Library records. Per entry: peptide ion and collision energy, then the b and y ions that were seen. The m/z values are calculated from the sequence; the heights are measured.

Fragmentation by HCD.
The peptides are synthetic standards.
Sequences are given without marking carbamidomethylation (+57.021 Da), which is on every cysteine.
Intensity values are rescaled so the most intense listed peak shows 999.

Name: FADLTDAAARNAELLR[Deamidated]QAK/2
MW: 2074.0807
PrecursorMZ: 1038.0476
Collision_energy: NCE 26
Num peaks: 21
147.1128 40 y1
218.1499 100 y2
334.1397 110 b3
346.2085 999 y3
503.2936 260 y4
616.3777 90 y5
663.2985 120 b6
673.8204 110 b13++
706.9020 729 y13++
729.4617 200 y6
730.3624 90 b14++
786.9045 220 b15++
871.4814 460 y16++
929.4763 230 b17++
964.9949 210 b18++
1032.5109 70 b10
1217.5909 110 b12
1346.6335 300 b13
1459.7175 90 b14
1572.8016 240 b15
1729.8867 60 b16

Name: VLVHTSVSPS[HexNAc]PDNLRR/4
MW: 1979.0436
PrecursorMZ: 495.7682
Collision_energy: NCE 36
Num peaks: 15
175.1190 929 y1
213.1598 999 b2
279.6772 629 y4++
385.7170 300 y6++
449.2871 160 b4
477.5793 60 y11+++
550.3348 100 b5
558.3470 380 y4
579.2991 120 y8++
605.8193 50 b10++
637.3668 50 b6
672.3493 60 y10++
673.3740 50 y5
715.8654 60 y11++
770.4268 120 y6

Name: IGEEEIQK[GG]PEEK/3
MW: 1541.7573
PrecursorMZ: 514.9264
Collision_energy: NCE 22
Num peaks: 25
147.1128 30 y1
171.1128 80 b2
251.6290 30 y4++
276.1554 60 y2
300.1554 20 b3
372.6980 50 y5++
429.1980 20 b4
436.7272 60 y6++
493.2693 60 y7++
502.2508 420 y4
521.2642 80 b8++
557.7906 30 y8++
558.2406 130 b5
622.3119 80 y9++
634.3119 20 b10++
671.3246 70 b6
686.8332 180 y10++
698.8332 10 b11++
715.3439 999 y11++
744.3887 180 y5
799.3832 50 b7
872.4472 110 y6
985.5313 30 y7
1041.5211 20 b8
1114.5739 10 y8

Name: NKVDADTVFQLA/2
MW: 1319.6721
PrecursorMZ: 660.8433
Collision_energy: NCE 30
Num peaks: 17
203.1390 370 y2
243.1452 80 b2
331.1976 90 y3
342.2136 110 b3
372.6798 60 b7++
422.2140 80 b8++
457.2405 80 b4
478.2660 60 y4
495.7482 80 b9++
528.2776 80 b5
559.7775 60 b10++
616.3195 40 b11++
643.3046 110 b6
744.3522 270 b7
843.4207 999 b8
990.4891 320 b9
1118.5476 470 b10

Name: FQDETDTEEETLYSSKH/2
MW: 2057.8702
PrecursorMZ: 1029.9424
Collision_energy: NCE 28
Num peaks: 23
156.0768 919 y1
276.1343 999 b2
284.1717 150 y2
371.2037 210 y3
391.1612 480 b3
458.2358 829 y4
520.2038 280 b4
621.2991 669 y5
734.3832 300 y6
736.2784 190 b6
834.8654 130 y14++
835.4308 360 y7
837.3261 80 b7
892.3788 529 y15++
964.4734 310 y8
966.3687 80 b8
1093.5160 370 y9
1222.5586 380 y10
1323.6063 490 y11
1438.6333 450 y12
1539.6809 360 y13
1668.7235 120 y14
1783.7505 270 y15

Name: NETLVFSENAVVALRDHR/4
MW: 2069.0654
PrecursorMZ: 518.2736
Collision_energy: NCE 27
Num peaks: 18
175.1190 133 y1
244.0928 213 b2
312.1779 746 y2
345.1405 107 b3
384.2172 107 y6++
433.7514 480 y7++
456.2444 93 y12+++
458.2245 266 b4
483.2856 639 y8++
505.2672 173 y13+++
557.2930 453 b5
575.8256 999 y10++
583.3059 93 y4
640.3469 373 y11++
683.8629 666 y12++
704.3614 133 b6
757.3972 360 y13++
806.9313 133 y14++

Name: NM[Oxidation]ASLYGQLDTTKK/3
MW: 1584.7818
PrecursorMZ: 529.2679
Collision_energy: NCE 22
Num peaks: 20
147.1128 40 y1
239.1552 30 y4++
262.0856 539 b2
333.1227 90 b3
353.2107 60 y6++
417.2400 20 y7++
420.1548 20 b4
445.7507 140 y8++
477.3031 40 y4
527.2824 210 y9++
533.2388 40 b5
583.8244 100 y10++
592.3301 100 y5
627.3405 519 y11++
662.8590 999 y12++
696.3021 30 b6
705.4141 70 y6
736.3767 80 y13++
881.3822 30 b8
890.4942 30 y8

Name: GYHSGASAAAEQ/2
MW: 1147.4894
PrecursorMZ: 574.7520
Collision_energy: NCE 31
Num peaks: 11
147.0764 999 y1
276.1190 140 y2
347.1561 90 y3
358.1510 130 b3
401.6776 80 b9++
573.2416 170 b6
660.2736 120 b7
731.3107 260 b8
802.3478 589 b9
873.3849 490 b10
1002.4276 300 b11